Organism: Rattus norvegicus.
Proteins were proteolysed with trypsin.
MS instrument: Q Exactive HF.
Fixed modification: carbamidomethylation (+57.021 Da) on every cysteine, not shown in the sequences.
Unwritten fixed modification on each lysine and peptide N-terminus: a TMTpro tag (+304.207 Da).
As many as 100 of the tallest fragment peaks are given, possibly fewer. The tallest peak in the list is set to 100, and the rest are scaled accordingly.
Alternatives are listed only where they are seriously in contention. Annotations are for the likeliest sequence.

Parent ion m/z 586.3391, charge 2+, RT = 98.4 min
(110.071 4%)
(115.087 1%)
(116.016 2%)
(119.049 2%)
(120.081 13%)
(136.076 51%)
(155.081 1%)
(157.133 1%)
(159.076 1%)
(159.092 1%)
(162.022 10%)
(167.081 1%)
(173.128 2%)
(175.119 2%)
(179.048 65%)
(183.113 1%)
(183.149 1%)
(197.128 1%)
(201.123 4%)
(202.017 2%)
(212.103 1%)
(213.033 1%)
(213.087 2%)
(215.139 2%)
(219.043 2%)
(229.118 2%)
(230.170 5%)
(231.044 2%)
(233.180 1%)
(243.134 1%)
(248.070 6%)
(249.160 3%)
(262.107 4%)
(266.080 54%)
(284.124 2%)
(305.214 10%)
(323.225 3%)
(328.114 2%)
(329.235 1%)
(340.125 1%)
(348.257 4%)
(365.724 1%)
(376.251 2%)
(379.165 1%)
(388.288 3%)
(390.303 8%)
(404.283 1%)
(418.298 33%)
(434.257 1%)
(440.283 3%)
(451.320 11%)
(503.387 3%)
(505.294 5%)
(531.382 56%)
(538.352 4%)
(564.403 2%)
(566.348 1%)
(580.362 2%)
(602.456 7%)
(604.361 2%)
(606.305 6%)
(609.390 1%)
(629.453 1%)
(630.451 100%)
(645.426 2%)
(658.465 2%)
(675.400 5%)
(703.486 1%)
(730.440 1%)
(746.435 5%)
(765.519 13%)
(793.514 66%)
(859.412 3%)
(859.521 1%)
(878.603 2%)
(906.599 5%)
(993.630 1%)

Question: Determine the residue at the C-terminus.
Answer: C = cysteine.

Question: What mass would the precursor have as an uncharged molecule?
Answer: It comes to 1170.664 Da, via (m/z − 1.00728) × 2.

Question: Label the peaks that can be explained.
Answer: 179.05 y1+; 266.08 y2+; 379.17 y3+; 418.30 b1+; 531.38 b2+; 630.45 b3+; 793.51 b4+; 906.60 b5+; 993.63 b6+; 248.07 y2-H2O+; 390.30 a1+; 503.39 a2+; 602.46 a3+; 765.52 a4+; 878.60 a5+; 173.13 internal-IS-CO; 183.11 internal-IS-H2O; 201.12 internal-IS; 136.08 imm Y; 305.21 intact tag

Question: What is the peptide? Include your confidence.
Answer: LLVYISC
Assignment confidence: almost certain, 98%

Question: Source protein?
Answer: VPS8 subunit of CORVET complex (Vps8, A0A8I5XWN5), residues 723 to 729 (shared; other genes: 1).

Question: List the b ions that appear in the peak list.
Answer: b1, b2, b3, b4, b5 and b6.

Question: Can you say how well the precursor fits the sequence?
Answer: Calculated m/z 586.3394 implies an error of -0.6 ppm.